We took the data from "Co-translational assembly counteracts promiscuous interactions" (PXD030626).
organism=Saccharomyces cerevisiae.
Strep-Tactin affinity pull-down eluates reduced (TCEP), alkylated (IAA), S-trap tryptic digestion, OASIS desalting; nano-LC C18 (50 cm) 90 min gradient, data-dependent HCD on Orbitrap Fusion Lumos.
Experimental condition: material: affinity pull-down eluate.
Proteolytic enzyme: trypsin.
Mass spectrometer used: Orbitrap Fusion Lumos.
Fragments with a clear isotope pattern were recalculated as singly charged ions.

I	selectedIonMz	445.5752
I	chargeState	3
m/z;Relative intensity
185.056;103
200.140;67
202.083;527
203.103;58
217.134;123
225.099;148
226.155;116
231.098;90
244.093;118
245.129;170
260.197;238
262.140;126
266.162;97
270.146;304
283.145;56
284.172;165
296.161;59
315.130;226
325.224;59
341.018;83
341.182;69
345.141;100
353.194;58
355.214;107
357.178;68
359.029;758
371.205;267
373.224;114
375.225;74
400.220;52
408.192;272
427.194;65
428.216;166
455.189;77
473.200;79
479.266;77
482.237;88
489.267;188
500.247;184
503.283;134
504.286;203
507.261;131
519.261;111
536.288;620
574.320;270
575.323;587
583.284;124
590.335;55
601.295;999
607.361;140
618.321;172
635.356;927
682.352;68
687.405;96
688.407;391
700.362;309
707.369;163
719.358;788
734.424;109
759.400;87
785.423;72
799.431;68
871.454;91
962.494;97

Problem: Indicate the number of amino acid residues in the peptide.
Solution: 11 residues long.

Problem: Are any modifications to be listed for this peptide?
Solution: No reportable modification.

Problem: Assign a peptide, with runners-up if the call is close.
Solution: {"KPFYVVTESHK": 0.99}

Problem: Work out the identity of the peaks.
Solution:
m/z 601.295: y5+
m/z 635.356: b5+
m/z 536.288: b4+
m/z 700.362: y6+
m/z 408.192: int PFY
m/z 371.205: y3+
m/z 500.247: y4+
m/z 284.172: y2+
m/z 607.361: a5+
m/z 507.261: int PFYV
m/z 583.284: y5-H2O+
m/z 226.155: b2+
m/z 373.224: b3+
m/z 519.261: b4-NH3+
m/z 734.424: b6+
m/z 355.214: b3-H2O+
m/z 962.494: y8+
m/z 266.162: y2-H2O+
m/z 482.237: y4-H2O+
m/z 455.189: int TESH
m/z 799.431: y7+
m/z 682.352: y6-H2O+
m/z 353.194: y3-H2O+
m/z 400.220: y7++

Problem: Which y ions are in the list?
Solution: y2, y3, y4, y5, y6, y7 and y8.

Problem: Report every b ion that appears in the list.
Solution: b2, b3, b4, b5 and b6.

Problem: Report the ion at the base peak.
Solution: m/z 601.295 is assigned as y5+, that is, the last 5 residues (TESHK), charge 1+.